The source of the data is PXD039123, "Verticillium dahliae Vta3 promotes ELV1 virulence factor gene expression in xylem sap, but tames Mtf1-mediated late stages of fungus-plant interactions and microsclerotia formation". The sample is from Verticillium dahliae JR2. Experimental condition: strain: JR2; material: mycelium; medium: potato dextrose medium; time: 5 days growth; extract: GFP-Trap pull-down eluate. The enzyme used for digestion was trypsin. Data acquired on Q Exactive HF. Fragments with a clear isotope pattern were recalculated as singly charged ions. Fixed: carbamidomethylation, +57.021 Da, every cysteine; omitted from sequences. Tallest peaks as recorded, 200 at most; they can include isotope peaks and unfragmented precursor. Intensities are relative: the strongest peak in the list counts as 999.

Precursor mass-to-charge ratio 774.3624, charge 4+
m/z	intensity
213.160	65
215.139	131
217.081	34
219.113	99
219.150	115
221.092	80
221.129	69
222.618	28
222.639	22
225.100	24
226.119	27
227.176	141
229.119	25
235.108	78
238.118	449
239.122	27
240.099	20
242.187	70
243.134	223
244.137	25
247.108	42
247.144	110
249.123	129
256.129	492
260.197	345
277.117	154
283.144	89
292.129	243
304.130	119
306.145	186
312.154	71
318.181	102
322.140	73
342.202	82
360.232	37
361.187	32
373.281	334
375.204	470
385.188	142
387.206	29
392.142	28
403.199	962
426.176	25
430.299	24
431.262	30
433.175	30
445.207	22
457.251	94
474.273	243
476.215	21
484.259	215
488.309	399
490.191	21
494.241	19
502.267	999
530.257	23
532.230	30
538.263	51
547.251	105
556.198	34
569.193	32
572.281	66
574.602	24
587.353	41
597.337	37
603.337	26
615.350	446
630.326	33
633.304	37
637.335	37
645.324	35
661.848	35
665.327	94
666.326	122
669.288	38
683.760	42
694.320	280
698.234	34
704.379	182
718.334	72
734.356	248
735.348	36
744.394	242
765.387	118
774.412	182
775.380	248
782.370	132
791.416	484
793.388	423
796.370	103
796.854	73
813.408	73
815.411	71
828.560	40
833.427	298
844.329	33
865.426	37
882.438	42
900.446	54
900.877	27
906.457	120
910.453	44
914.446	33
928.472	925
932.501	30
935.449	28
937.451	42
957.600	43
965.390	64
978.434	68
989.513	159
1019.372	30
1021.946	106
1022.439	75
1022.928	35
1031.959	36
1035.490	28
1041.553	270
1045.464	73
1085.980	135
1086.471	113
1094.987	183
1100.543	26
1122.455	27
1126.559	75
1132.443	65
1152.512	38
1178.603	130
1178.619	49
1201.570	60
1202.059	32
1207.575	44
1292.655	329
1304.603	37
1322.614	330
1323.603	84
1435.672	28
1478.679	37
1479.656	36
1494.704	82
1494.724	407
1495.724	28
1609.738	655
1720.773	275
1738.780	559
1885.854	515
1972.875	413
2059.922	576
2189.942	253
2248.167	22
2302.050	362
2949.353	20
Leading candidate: AGYPSAFVIESSFEDSDNHIHSTDDLIK
Confidence: very strong, 99%
Molecular formula: C136H200N34O49
Theoretical neutral mass: 3093.4203 Da
Precursor mass error: +0.1 ppm
Intensity explained: 68%
Backbone bonds with an ion: 22 of 27
Species: Verticillium dahliae
Measured neutral mass: 3093.420 Da
Order not shown by the fragments: A1-Y3, P4-S5, S16-D17, I27-K28
Annotation: [(502.27, "int. PSAFV"), (403.20, "int. PSAF"), (928.47, "y8"), (1609.74, "y14"), (2059.92, "y18"), (1738.78, "y15"), (1885.85, "y16"), (256.13, "int. PSA"), (791.42, "y7"), (238.12, "int. PSA-18"), (615.35, "int. PSAFVI"), (793.39, "b8"), (1972.88, "y17"), (1494.72, "y13"), (488.31, "y4"), (2302.05, "y20"), (260.20, "y2"), (373.28, "y3"), (1292.66, "y11"), (694.32, "b7"), (1720.77, "y15-18"), (1041.55, "y9"), (292.13, "b3"), (243.13, "int. IE"), (306.15, "int. SAF"), (1094.99, "y19^2"), (704.38, "y6"), (277.12, "int. FE"), (227.18, "int. LI"), (1085.98, "y19-18^2"), (215.14, "int. IE-28"), (249.12, "int. FE-28"), (666.33, "a7"), (304.13, "int. SSF-18"), (219.15, "int. FV-28"), (247.14, "int. FV"), (1021.95, "y18-17^2"), (547.25, "b6"), (796.37, "y14-18^2"), (318.18, "int. AFV"), (219.11, "int. AF"), (342.20, "int. VIE"), (221.09, "int. GY"), (235.11, "int. SF"), (1022.44, "y18-17^2 13C"), (322.14, "int. SSF"), (242.19, "y2-18"), (978.43, "y17-17^2"), (213.16, "int. VI"), (1178.62, "y10"), (910.45, "y8-18"), (1152.51, "b21^2"), (217.08, "int. ES"), (431.26, "int. AFVI"), (387.21, "y7-18^2"), (1495.72, "y13 13C"), (239.12, "int. PSA-18 13C"), (603.34, "y5"), (229.12, "int. DL"), (244.14, "int. IE 13C"), (225.10, "int. HS"), (476.22, "b5"), (2949.35, "y26-17")]